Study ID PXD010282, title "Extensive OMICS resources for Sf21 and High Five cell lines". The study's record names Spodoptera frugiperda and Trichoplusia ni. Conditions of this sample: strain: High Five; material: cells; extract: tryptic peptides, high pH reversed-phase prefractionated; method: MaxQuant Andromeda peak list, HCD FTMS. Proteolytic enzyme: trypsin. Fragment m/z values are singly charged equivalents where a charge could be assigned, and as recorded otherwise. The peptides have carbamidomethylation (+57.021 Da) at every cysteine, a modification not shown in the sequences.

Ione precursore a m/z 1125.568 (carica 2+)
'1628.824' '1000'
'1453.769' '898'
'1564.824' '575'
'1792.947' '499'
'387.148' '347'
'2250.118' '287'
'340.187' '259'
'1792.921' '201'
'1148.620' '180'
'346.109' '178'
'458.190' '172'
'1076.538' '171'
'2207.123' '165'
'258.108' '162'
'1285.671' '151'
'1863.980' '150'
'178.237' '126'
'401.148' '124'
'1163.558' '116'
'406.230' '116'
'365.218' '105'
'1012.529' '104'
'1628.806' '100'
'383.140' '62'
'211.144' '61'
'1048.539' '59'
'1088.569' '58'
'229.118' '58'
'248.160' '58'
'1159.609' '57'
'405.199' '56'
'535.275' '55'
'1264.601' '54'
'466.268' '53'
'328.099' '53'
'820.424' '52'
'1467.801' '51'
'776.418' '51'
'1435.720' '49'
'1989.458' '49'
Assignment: [Carbamyl]-DVEAPLEPAHSTAIAAVEASTK - very low, 35%
Precursor neutral mass: 2249.121 Da
Peak assignments: 1453.769 is y15, 1792.947 is y18, 387.148 is b3, 2250.118 is precursor, 340.187 is int PLE, 1148.620 is y12, 458.190 is b4, 258.108 is b2, 1285.671 is y13, 1863.980 is y19, 406.230 is y4, 211.144 is int PL, 229.118 is int VE, 248.160 is y2, 535.275 is y5, 776.418 is y8